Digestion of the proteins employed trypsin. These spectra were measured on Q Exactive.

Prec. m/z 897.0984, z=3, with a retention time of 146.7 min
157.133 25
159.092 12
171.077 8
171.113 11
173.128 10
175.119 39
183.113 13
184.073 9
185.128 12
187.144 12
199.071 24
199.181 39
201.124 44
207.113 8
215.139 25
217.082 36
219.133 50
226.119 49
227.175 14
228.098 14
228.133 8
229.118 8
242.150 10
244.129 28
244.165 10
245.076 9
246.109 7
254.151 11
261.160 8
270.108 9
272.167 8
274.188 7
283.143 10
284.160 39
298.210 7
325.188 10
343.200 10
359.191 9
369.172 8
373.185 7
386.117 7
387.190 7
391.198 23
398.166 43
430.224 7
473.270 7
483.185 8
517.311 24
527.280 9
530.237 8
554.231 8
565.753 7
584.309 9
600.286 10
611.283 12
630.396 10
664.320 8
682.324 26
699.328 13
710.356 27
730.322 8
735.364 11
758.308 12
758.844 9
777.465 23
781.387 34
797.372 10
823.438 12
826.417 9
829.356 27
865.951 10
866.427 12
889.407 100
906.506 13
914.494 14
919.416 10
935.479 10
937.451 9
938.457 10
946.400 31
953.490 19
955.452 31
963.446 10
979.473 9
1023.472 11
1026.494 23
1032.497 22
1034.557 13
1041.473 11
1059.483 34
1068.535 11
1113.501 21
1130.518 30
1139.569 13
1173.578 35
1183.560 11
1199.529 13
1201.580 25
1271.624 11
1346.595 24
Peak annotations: 219.13 = y2, 953.49 = y9, 1173.58 = y11, 201.12 = b2, 527.28 = b5, 584.31 = b6, 699.33 = b7, 946.40 = b10, 1059.48 = b11, 1130.52 = b12, 1346.60 = b14, 1113.50 = b22²⁺, 359.19 = y4-H2O, 935.48 = y9-H2O, 183.11 = b2-H2O, 284.16 = b3-H2O, 1041.47 = b11-H2O, 1199.53 = b13-H2O, 173.13 = a2, 228.10 = internal SSA-H2O, 228.13 = internal VAG, 242.15 = internal GLA, 246.11 = internal SSA, 283.14 = internal PQG, 343.20 = internal DKV, 387.19 = internal ASEV, 391.20 = internal FDK, 398.17 = internal PQGD, 483.19 = internal GYFD
Peptide candidates:
- LSTPQGDCSGLASEVAGYFDKVSSALS: 90%
Theoretical neutral mass: 2688.2589 Da | Precursor error: +5.4 ppm | Backbone bonds with an ion: 12 of 26 | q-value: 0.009 | Neutral mass: 2688.273 Da